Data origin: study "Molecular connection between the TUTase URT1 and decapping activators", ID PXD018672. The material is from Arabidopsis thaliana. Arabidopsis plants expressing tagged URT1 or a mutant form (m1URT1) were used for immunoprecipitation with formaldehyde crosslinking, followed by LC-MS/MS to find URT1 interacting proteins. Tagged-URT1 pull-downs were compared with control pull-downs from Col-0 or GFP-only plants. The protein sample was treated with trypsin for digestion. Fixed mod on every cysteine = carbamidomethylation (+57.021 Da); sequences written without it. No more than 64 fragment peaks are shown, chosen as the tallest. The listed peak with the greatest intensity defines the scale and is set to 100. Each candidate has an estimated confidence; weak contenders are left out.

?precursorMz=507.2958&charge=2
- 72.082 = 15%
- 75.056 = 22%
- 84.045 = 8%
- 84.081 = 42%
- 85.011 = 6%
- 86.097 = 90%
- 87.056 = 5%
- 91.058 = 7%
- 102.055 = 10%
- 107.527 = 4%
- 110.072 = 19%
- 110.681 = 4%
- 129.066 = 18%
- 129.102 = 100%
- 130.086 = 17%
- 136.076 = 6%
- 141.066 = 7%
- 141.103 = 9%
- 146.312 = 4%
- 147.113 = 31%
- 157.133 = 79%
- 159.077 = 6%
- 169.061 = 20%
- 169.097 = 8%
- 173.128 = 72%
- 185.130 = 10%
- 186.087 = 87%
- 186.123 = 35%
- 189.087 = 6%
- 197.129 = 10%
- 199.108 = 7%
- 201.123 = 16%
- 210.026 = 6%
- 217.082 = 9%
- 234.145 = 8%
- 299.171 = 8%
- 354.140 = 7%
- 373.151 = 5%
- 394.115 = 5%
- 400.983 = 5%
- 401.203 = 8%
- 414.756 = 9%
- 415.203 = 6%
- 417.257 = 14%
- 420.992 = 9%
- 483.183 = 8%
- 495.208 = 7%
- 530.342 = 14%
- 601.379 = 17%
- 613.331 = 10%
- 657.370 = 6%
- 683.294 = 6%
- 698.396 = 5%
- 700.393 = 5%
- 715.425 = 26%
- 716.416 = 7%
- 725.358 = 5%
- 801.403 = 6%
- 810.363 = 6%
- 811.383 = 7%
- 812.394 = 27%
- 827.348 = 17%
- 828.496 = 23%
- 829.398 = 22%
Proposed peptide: GQLNAINRK (high)
Mods: none
Precursor mass error: -0.7 ppm
Explained intensity: 47%
Backbone bonds with an ion: 6 of 8
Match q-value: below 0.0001
Precursor neutral mass: 1012.577 Da
Labelled peaks: 84.045 [Imm-Q-NH3], 84.081 [Imm-K-NH3], 86.097 [Imm-L/I], 87.056 [Imm-N], 129.102 [y1-H2O], 130.086 [y1-NH3], 147.113 [y1], 169.061 [b2-NH3], 186.087 [b2], 299.171 [b3], 414.756 [y7++], 417.257 [y3], 530.342 [y4], 601.379 [y5], 698.396 [y6-NH3], 715.425 [y6], 828.496 [y7]